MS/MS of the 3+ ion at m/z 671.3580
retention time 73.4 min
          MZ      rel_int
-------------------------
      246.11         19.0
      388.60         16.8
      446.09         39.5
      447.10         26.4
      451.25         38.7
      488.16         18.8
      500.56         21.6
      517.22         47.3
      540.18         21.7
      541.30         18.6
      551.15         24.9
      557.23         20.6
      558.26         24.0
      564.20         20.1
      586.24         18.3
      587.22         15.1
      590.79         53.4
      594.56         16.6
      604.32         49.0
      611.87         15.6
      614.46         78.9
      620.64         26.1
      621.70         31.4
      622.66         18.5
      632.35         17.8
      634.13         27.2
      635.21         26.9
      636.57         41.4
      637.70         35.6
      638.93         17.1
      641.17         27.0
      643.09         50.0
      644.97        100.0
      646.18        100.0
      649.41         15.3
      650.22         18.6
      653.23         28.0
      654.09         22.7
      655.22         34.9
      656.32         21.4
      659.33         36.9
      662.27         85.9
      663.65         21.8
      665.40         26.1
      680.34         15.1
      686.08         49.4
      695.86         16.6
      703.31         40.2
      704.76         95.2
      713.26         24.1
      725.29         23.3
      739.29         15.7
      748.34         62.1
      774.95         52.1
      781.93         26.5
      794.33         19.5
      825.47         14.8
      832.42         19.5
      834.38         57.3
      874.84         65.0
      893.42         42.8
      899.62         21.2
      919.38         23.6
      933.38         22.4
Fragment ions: y2 246.11, y4 446.09, y5 517.22, y6-H2O 586.24, b8++ 590.79, y6 604.32, b9++ 655.22, parent-H2O+++ 665.40, y13++ or b10-H2O++ 695.86, y7 703.31, b10++ 704.76, y14++ or b11-H2O++ 739.29, b11++ 748.34, b12-H2O++ 774.95, b5 794.33, b13-H2O++ 825.47, y8 832.42, b13++ 834.38, b14-H2O++ 874.84, b6 893.42, b15++ 919.38, y9 933.38
Top candidate: [TMTpro]-ETSTAVWTEVSATVAR - 99%
Chemical formula: C81[13C]7H143N21[15N]2O30
Calculated mass: 2011.0547 Da
Mass error: -1.2 ppm
Cleavages seen: 11 of 15
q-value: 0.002
Organism: Homo sapiens
Measured neutral mass: 2011.052 Da
Residues the ladder does not order: E1-A5

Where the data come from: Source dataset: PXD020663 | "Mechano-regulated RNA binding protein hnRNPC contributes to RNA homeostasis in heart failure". The biological source of the sample is Homo sapiens. The study asks how extracellular matrix remodelling in heart failure changes the RNA-binding protein hnRNPC, its localisation to the sarcomeric Z-disk, and alternative splicing. The proteomics part uses hnRNPC immunoprecipitation and TMT-labelled quantitative proteomics. The enzyme used for digestion was trypsin. The instrument was Orbitrap Fusion Lumos, and the fragmentation method was CID. The fragment scans are low resolution (about ±0.5 m/z).